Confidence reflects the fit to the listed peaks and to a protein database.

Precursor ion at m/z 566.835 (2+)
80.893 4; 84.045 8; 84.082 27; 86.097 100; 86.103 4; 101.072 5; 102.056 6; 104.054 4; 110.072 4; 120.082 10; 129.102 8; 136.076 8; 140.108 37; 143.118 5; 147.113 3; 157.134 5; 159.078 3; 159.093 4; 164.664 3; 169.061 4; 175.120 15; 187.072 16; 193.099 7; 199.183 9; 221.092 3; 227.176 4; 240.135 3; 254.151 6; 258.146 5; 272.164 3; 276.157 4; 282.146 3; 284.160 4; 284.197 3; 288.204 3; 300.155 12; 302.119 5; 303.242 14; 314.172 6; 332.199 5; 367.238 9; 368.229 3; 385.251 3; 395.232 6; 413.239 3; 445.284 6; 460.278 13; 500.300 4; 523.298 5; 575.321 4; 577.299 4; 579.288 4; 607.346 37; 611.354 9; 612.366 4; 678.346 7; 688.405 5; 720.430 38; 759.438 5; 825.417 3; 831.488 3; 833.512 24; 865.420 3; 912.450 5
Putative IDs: {"EGIILFK[Propionyl]EK": 0.90}
Modified residues: propionylation on K7 | Calculated monoisotopic mass: 1131.6540 Da | Protein: Lupus La protein (SSB, P05455) | Neutral mass: 1131.655 Da
Identified fragments:
  84.05 immonium E-H2O
  84.08 immonium K-NH3
  86.10 immonium L/I
  102.06 a1+
  120.08 immonium F
  129.10 y1-H2O+
  147.11 y1+
  159.08 a2+
  169.06 b2-H2O+
  187.07 b2+
  199.18 int II-CO
  227.18 int II
  258.15 y2-H2O+
  272.16 a3+
  276.16 y2+
  282.15 b3-H2O+
  284.20 int GII
  300.16 b3+
  314.17 int K[Propionyl]E
  332.20 int FK[Propionyl]
  395.23 b4-H2O+
  413.24 b4+
  445.28 int LFK[Propionyl]
  460.28 y3+
  607.35 y4+
  720.43 y5+
  833.51 y6+

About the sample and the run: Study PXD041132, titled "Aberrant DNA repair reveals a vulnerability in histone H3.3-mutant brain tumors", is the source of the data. Sampled organism(s): Homo sapiens. Recorded for this sample: strain: U2OS; material: cells (histone gel bands from total extract). The protease used was trypsin. The spectra come from Q Exactive HF, and fragmentation was by HCD.